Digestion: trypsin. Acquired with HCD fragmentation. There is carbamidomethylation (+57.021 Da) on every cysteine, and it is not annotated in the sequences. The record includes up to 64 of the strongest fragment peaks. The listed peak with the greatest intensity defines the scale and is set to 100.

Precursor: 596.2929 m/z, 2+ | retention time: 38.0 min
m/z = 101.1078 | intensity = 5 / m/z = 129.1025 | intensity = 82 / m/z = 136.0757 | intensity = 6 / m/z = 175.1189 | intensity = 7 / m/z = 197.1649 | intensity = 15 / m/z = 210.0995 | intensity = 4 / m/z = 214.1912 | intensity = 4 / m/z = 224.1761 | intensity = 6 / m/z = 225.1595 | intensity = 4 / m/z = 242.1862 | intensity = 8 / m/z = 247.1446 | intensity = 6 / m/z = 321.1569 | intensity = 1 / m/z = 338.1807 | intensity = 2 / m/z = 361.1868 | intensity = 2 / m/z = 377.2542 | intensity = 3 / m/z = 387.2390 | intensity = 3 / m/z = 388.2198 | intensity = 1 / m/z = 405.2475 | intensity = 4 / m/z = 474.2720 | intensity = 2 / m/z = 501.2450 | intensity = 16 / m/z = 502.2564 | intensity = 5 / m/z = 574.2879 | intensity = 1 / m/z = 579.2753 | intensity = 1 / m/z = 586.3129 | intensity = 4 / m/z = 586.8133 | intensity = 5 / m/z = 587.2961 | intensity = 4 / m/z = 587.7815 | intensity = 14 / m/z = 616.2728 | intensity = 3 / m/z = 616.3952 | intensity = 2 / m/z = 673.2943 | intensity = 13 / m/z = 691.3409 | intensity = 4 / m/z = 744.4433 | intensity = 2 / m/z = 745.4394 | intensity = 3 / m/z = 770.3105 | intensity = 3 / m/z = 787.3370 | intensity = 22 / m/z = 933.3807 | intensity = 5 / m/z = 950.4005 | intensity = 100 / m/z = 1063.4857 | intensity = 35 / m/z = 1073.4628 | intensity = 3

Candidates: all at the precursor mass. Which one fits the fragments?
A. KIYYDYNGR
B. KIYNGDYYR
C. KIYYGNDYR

The peptide is KIYNGDYYR (B).

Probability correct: 0.99
Ions assigned: {"a_1": 101.1078, "Imm-Y": 136.0757, "y_1": 175.1189, "a_2": 214.1912, "b_2-18": 224.1761, "b_2-17": 225.1595, "b_2": 242.1862, "y_2-17": 321.1569, "y_2": 338.1807, "a_3": 377.2542, "b_3-18": 387.2390, "b_3-17": 388.2198, "b_3": 405.2475, "y_3": 501.2450, "p-17^2": 587.7815, "y_4": 616.2728, "y_5": 673.2943, "b_6": 691.3409, "y_6-17": 770.3105, "y_6": 787.3370, "y_7-17": 933.3807, "y_7": 950.4005, "y_8": 1063.4857}